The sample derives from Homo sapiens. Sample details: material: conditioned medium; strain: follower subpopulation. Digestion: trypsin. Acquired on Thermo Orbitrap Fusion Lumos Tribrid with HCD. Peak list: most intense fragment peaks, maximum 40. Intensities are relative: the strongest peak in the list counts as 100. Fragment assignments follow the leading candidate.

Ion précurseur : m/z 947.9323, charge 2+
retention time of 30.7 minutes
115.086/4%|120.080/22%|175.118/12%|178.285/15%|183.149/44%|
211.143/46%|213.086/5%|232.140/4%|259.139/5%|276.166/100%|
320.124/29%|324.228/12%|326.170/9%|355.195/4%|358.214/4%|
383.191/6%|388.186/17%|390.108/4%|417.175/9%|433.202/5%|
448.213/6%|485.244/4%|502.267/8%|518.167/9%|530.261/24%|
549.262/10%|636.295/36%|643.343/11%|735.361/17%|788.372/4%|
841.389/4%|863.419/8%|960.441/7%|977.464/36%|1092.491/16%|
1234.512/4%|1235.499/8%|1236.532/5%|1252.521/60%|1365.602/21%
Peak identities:
y2	276.17
y11	1252.52
internal PL	211.14
internal PL-CO	183.15
y9	977.46
y6	636.30
b3	320.12
b5	530.26
imm. F	120.08
y12	1365.60
y7	735.36
y10	1092.49
y1	175.12
internal PLI	324.23
b6	643.34
y5	549.26
internal C[Carbamidomethyl]DNQ	518.17
b4	417.18
internal DPL	326.17
y11-NH3	1235.50
a5	502.27
y8	863.42
y9-NH3	960.44
internal GDPL	383.19
y4	448.21
y2-NH3	259.14
internal DP	213.09
y11-H2O	1234.51
internal C[Carbamidomethyl]DN	390.11
y14(2+)	788.37
Best match: FGDPLIC[Carbamidomethyl]DNQVSTGDTR, 99%
Explained intensity: 90%; Source protein: Agrin (AGRN, O00468); Residues: 97-113; Protein's organism: Homo sapiens; Cleavage: one end was not made by the enzyme; Order not fixed by the main ion series: F1-D3, G14-D15